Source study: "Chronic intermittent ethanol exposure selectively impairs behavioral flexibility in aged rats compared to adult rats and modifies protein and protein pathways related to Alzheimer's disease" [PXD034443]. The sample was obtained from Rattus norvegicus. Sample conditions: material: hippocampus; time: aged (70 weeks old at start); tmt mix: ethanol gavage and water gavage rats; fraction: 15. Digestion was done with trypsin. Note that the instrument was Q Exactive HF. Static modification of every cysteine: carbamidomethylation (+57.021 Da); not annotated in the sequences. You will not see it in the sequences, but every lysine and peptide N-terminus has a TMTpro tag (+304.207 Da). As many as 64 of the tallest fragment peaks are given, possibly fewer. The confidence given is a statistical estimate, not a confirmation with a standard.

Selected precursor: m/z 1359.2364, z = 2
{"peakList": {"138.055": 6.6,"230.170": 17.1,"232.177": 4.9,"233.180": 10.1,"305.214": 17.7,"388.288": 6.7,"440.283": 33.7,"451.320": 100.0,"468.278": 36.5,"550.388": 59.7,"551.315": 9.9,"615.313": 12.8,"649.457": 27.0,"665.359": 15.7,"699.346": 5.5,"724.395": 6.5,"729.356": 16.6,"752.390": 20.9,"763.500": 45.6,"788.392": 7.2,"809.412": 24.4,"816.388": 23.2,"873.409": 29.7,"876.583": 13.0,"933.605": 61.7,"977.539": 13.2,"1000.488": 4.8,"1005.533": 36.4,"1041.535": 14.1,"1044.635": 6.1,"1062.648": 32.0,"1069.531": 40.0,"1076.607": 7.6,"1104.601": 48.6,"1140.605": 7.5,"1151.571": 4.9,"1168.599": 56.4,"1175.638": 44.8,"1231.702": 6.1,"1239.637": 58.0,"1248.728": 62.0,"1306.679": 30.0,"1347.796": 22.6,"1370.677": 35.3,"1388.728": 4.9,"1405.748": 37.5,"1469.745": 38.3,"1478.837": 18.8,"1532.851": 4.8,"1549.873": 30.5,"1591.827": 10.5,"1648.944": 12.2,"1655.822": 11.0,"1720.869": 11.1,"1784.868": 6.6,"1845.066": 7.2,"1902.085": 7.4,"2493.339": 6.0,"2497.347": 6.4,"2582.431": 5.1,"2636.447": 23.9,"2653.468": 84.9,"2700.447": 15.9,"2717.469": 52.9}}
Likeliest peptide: YM[Oxidation]NSGPVVAMVWEGLNVVK, 0.99
Modifications: oxidation on M2; Elemental formula: C111[13C]14H199N25[15N]4O33S2; Calculated mass: 2716.4578 Da; Error: +0.2 ppm; Explained intensity: 85%; Bond coverage: 17 of 18; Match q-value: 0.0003; Source protein: Nucleoside diphosphate kinase B (Nme2, P19804); Protein positions: 67-85; Taxon: Rattus norvegicus; Precursor neutral mass: 2716.458 Da; Residues the ladder does not order: P6-V7
Ion assignments: 451.32 (y1 +K) | 550.39 (y2 +V) | 649.46 (y3 +V) | 763.50 (y4 +N) | 876.58 (y5 +L) | 933.61 (y6 +G) | 1062.65 (y7 +E) | 1248.73 (y8 +W) | 1347.80 (y9 +V) | 1478.84 (y10 +M) | 1549.87 (y11 +A) | 1648.94 (y12 +V) | 1845.07 (y14 +PV) | 1902.09 (y15 +G) | 468.28 (b1 +Y) | 615.31 (b2 +M[Oxidation]) | 729.36 (b3 +N) | 816.39 (b4 +S) | 873.41 (b5 +G) | 1069.53 (b7 +PV) | 1168.60 (b8 +V) | 1239.64 (b9 +A) | 1370.68 (b10 +M) | 1469.75 (b11 +V) | 1655.82 (b12 +W) | 1784.87 (b13 +E) | 1044.64 (y7-H2O) | 1231.70 (y8-NH3) | 1532.85 (y11-NH3) | 551.32 (b2-CH4SO) | 665.36 (b3-CH4SO) | 752.39 (b4-CH4SO) | 809.41 (b5-CH4SO) | 1005.53 (b7-CH4SO) | 1104.60 (b8-CH4SO) | 1151.57 (b8-NH3) | 1175.64 (b9-CH4SO) | 1306.68 (b10-CH4SO) | 1405.75 (b11-CH4SO) | 1591.83 (b12-CH4SO) | 1720.87 (b13-CH4SO) | 440.28 (a1) | 788.39 (a4) | 1041.54 (a7) | 1140.61 (a8) | 2717.47 (parent) | 305.21 (cleaved tag)